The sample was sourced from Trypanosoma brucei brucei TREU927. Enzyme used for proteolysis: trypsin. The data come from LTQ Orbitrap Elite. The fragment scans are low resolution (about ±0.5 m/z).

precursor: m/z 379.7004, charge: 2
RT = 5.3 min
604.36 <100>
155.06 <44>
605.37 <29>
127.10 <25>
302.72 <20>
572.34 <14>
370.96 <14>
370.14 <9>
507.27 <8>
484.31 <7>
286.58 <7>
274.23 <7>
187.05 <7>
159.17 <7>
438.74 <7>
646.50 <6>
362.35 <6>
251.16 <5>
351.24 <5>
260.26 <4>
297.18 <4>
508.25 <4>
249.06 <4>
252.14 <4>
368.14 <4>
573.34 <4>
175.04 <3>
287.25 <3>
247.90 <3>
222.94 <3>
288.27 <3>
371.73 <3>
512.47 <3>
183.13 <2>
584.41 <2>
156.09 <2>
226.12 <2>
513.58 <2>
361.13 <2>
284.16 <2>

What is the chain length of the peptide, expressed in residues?
The peptide has 7 residues.

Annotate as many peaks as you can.
604.36 is y5, 155.06 is b2, 605.37 is y5 isotope, 127.10 is a2, 302.72 is y5++, 370.96 is precursor-H2O++, 507.27 is y4, 175.04 is y1, 584.41 is b6

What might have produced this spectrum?
GPPGQFR, fairly high, 95%

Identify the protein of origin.
Uncharacterized protein (Tb08.30K1.710, Q57TT3), residues 392 to 398.

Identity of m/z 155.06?
m/z 155.06 is due to b2, that is, the first 2 residues (GP), charge 1+.

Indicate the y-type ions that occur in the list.
y1, y4 and y5.

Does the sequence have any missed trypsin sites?
None were missed.